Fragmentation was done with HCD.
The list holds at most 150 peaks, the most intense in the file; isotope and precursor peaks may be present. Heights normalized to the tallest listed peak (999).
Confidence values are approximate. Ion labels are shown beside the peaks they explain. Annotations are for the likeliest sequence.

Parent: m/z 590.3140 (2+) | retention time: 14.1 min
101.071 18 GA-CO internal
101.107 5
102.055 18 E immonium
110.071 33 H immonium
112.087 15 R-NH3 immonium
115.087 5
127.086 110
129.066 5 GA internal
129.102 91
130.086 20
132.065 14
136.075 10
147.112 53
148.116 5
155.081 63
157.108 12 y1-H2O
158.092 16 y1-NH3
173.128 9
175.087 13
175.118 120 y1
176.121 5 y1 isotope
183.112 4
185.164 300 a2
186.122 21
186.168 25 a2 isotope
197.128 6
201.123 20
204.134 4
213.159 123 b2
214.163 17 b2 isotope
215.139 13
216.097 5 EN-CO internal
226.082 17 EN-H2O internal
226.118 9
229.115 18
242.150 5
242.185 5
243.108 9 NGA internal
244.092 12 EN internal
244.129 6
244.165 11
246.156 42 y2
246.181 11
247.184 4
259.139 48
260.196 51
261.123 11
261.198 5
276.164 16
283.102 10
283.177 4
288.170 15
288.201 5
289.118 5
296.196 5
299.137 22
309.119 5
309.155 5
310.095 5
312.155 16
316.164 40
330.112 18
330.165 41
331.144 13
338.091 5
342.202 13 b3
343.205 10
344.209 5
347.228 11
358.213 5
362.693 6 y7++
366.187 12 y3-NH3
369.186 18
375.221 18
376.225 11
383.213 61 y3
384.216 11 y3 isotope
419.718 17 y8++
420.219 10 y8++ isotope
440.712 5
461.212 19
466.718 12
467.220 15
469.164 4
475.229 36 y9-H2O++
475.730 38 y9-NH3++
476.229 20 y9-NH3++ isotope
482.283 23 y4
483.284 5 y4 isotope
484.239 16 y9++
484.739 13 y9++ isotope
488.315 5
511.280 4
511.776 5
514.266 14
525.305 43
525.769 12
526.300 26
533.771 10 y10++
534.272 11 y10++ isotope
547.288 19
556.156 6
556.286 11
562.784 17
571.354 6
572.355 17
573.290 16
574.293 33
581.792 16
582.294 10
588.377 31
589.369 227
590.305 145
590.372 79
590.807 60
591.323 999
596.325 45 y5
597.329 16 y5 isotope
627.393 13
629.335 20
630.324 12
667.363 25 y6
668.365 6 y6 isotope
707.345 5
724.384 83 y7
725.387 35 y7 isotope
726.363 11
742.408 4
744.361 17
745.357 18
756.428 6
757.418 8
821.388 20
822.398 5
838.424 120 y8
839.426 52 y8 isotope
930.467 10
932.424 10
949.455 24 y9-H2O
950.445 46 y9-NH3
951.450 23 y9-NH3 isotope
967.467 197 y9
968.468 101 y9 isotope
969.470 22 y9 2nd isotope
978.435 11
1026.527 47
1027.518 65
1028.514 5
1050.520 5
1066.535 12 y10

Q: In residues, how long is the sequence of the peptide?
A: Its length is 11 residues.

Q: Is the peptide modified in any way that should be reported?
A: No modification to report.

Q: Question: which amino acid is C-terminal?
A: Arginine, written R.

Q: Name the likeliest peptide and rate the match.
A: LVENGANVHAR (prob. 0.99)